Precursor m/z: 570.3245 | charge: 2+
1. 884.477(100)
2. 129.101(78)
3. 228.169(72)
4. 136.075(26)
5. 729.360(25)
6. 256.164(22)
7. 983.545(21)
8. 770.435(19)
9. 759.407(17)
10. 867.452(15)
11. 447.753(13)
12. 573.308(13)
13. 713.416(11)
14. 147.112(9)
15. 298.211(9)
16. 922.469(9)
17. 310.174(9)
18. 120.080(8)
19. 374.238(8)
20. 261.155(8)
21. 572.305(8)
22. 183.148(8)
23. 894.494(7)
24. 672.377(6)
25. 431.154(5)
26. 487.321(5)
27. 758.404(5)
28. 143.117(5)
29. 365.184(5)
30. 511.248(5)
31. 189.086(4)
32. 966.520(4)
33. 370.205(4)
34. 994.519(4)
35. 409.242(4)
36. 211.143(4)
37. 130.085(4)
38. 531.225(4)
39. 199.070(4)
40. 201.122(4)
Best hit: (+57.02)-VVNGPEILNK
How sure: 80%
Could also be: none
Annotation:
y8: 884.477
a1: 129.101
a2: 228.169
b2: 256.164
y9: 983.545
y7: 770.435
y8-NH3: 867.452
y6: 713.416
y1: 147.112
y3: 374.238
y2: 261.155
y4: 487.321
y9-NH3: 966.520
b3: 370.205
y1-NH3: 130.085

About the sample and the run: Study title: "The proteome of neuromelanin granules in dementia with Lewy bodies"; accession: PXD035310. organism=Homo sapiens. Exploratory study of the proteome of neuromelanin granules and the surrounding substantia nigra tissue, isolated by laser microdissection from post-mortem brains of dementia with Lewy bodies cases and healthy controls. Global label-free data-dependent proteomics was validated by targeted parallel reaction monitoring. Proteins were cut into peptides with trypsin. Which instrument and fragmentation? Orbitrap Fusion Lumos and HCD.